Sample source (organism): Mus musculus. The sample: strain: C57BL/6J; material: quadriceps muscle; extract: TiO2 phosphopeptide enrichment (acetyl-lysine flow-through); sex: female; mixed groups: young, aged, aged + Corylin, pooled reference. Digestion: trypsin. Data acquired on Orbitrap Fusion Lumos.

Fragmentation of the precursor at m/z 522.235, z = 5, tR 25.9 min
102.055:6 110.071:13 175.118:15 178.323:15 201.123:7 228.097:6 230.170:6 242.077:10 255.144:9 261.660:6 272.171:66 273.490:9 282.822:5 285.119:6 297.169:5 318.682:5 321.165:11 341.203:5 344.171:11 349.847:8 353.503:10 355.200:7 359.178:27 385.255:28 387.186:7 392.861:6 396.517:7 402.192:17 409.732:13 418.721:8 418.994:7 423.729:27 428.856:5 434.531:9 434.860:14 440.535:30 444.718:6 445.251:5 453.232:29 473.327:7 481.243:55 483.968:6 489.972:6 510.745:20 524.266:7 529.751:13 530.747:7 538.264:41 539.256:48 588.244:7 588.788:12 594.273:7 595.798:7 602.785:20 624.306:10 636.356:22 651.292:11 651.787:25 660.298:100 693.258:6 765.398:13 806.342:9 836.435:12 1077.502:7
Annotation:
- 175.118: y1 +R
- 272.171: y2 +P
- 385.255: y3 +L
- 261.660: y4++ +H
- 636.356: y5 +N
- 318.682: y5++
- 765.398: y6 +E
- 836.435: y7 +A
- 418.721: y7++
- 588.244: y10++ +GDS(ph)
- 355.200: b4++
- 423.729: b5++ +H
- 282.822: b5+++
- 481.243: b6++ +D
- 321.165: b6+++
- 538.264: b7++ +N
- 359.178: b7+++
- 602.785: b8++ +E
- 402.192: b8+++
- 660.298: b9++ +D
- 440.535: b9+++
- 255.144: y2-NH3
- 453.232: y8-H3PO4++
- 510.745: y9-H3PO4++
- 1077.502: y10-H3PO4
- 539.256: y10-H3PO4++
- 595.798: y11-H3PO4++
- 529.751: b7-NH3++
- 594.273: b8-NH3++
- 651.292: b9-H2O++
- 651.787: b9-NH3++
- 102.055: E immonium
- 110.071: H immonium
- 230.170: cleaved tag
What it could be:
1. (tmt)-GHREHDNEDLGDS(ph)AENHLPR | 99%
Mods: a TMT 6/10/11-plex tag on the N-terminus and phosphorylation on S13 | Theoretical neutral mass: 2606.1462 Da | Protein: Histidine rich calcium binding protein (Hrc, G5E8J6) | Species: Mus musculus | Precursor neutral mass: 2606.139 Da | Residues the ladder does not order: G1-E4, G11-S13